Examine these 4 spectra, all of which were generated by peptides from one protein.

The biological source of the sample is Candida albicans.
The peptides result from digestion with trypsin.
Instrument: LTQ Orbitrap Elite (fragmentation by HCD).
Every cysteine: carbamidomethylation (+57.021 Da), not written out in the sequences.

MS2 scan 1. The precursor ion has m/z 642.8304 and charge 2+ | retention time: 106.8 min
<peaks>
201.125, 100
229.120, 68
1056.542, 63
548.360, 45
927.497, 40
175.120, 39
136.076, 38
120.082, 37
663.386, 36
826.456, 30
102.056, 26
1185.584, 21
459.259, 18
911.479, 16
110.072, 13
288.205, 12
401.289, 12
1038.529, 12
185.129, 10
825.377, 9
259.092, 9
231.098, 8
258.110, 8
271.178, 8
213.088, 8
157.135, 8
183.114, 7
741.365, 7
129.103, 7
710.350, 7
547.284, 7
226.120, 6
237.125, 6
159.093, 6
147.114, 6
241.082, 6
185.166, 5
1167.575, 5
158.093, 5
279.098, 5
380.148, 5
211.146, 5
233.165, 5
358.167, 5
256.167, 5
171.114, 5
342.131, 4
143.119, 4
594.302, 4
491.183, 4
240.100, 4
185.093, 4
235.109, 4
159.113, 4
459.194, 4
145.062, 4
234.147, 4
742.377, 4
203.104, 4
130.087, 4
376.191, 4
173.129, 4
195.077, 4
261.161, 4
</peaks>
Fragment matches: 175.12 y1+, 288.21 y2+, 401.29 y3+, 548.36 y4+, 663.39 y5+, 826.46 y6+, 927.50 y7+, 1056.54 y8+, 1185.58 y9+, 229.12 b2+, 358.17 b3+, 158.09 y1-NH3+, 271.18 y2-NH3+, 1038.53 y8-H2O+, 1167.58 y9-H2O+, 201.13 a2+, 203.10 internal-ET-CO, 213.09 internal-ET-H2O, 231.10 internal-ET, 233.17 internal-FL-CO, 241.08 internal-EE-H2O, 259.09 internal-EE, 261.16 internal-FL, 279.10 internal-YD, 376.19 internal-DFL, 380.15 internal-TYD, 102.06 imm. E, 120.08 imm. F, 136.08 imm. Y
Possible sequences:
#1 VEETYDFLLR | 99%

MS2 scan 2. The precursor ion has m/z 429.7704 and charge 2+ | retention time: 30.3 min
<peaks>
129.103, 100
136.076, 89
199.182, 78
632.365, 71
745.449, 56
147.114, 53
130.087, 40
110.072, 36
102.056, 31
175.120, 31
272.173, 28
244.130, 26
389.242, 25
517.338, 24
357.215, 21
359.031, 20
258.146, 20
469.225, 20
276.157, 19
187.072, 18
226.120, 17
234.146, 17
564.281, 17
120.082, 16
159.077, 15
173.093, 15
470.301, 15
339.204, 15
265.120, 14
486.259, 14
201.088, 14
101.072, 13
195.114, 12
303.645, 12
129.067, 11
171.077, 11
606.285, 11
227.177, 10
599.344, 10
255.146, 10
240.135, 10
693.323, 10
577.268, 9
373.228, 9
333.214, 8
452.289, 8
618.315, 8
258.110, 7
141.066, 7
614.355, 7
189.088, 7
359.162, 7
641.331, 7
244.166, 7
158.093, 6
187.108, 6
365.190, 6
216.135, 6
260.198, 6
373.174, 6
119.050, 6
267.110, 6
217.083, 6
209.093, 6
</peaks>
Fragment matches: 147.11 y1+, 276.16 y2+, 389.24 y3+, 517.34 y4+, 632.37 y5+, 745.45 y6+, 373.23 y6++, 227.18 b2+, 470.30 b4+, 129.10 y1-H2O+, 130.09 y1-NH3+, 258.15 y2-H2O+, 614.36 y5-H2O+, 452.29 b4-H2O+, 199.18 a2+, 357.22 internal-IDK, 486.26 internal-DKLE, 102.06 imm. E
Possible sequences:
#1 IIDKLEK | 99%

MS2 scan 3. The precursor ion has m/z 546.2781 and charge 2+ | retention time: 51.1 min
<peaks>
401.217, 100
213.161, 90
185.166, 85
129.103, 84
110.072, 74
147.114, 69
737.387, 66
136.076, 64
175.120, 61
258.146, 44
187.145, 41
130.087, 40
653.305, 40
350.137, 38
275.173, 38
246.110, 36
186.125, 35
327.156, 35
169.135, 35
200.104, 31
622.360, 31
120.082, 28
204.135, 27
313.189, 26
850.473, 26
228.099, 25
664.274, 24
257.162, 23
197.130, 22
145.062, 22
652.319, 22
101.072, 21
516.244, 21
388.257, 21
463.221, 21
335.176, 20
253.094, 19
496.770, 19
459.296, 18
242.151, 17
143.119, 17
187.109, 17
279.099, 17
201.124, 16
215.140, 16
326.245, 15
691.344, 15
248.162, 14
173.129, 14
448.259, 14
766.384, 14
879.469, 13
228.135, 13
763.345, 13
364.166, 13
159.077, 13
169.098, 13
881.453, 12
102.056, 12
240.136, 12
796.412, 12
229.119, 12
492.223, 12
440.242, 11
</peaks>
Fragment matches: 175.12 y1+, 401.22 y3+, 516.24 y4+, 653.31 y5+, 327.16 y5++, 766.38 y6+, 879.47 y7+, 440.24 y7++, 691.34 b6+, 101.07 imm. Q, 102.06 imm. E, 110.07 imm. H
Possible sequences:
#1 (-17.03)-QTLIHDPER | 99%

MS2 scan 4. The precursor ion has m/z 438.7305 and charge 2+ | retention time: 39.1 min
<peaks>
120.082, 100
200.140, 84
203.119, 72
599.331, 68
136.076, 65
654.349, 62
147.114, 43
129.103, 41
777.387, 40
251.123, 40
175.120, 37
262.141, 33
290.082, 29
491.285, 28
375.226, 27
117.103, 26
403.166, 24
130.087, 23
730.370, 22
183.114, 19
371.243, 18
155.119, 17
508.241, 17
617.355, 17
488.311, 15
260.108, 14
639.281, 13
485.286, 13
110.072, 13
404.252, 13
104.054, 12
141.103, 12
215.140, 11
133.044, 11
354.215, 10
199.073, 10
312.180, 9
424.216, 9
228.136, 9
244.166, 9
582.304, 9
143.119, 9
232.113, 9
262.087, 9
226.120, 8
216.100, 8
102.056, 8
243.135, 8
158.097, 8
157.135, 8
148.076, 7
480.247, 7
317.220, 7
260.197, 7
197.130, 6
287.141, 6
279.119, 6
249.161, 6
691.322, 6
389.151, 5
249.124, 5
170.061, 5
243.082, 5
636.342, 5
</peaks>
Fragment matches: 147.11 y1+, 262.14 y2+, 375.23 y3+, 488.31 y4+, 617.36 y5+, 777.39 y6+, 260.11 b2+, 389.15 b3+, 129.10 y1-H2O+, 130.09 y1-NH3+, 232.11 a2+, 403.17 internal-CEI, 102.06 imm. E, 133.04 imm. C(cam)
Possible sequences:
#1 VCEILDK | 99%
Probably co-isolated: FMNNPVR, 2+, precursor 439.22. Ions: 175.12 y1+, 279.12 b2+, 371.24 y3+, 485.29 y4+, 599.33 y5+, 730.37 y6+

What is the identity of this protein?
Ferrochelatase (HEM15, Q59U72).

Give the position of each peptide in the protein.
VEETYDFLLR (43-52), VCEILDK (105-111), QTLIHDPER (171-179), IIDKLEK (280-286).

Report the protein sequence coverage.
Residues covered: 33; residues in the protein: 386; coverage: 9%.